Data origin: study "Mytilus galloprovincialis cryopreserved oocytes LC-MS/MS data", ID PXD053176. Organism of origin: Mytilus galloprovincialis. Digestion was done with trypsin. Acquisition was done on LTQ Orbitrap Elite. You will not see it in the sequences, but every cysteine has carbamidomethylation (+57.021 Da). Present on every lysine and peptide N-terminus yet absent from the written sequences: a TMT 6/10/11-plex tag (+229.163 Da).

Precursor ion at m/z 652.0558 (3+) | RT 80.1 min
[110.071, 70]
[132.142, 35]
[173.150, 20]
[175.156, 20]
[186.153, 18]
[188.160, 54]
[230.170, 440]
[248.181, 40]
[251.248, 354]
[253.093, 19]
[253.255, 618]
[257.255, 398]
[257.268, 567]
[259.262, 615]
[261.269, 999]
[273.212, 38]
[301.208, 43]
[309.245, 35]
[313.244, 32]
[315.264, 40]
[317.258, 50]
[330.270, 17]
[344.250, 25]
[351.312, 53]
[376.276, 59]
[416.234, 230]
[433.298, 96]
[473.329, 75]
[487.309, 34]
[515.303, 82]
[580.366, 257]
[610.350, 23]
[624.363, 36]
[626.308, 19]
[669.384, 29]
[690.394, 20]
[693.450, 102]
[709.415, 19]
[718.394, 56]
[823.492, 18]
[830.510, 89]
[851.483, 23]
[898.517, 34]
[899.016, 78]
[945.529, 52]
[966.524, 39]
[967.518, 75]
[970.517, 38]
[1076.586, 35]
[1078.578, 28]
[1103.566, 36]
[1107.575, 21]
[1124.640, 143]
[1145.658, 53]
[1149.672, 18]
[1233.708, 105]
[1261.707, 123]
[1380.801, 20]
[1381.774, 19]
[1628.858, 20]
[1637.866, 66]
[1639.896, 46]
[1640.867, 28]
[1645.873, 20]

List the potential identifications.
ADVHKDHIFGK
How sure: 99%

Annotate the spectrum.
110.071 is H immonium; 230.170 is intact tag; 273.212 is a(1); 301.208 is b(1); 376.276 is y(1); 416.234 is b(2); 433.298 is y(2); 487.309 is a(3); 515.303 is b(3); 580.366 is y(3); 610.350 is internal-HKD; 693.450 is y(4); 830.510 is y(5); 945.529 is y(6); 1124.640 is b(6); 1233.708 is a(7); 1261.707 is b(7)

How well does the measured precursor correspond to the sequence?
The theoretical m/z is 652.0541, which gives an error of +2.6 ppm.

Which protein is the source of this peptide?
Large ribosomal subunit protein uL18 (MGAL_10B016514, A0A8B6GGN9), residues 190 to 200.

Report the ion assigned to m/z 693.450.
Ion y(4) is the peak at m/z 693.450: the last 4 residues (IFGK), charge 1+.

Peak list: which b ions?
b1, b2, b3, b6 and b7.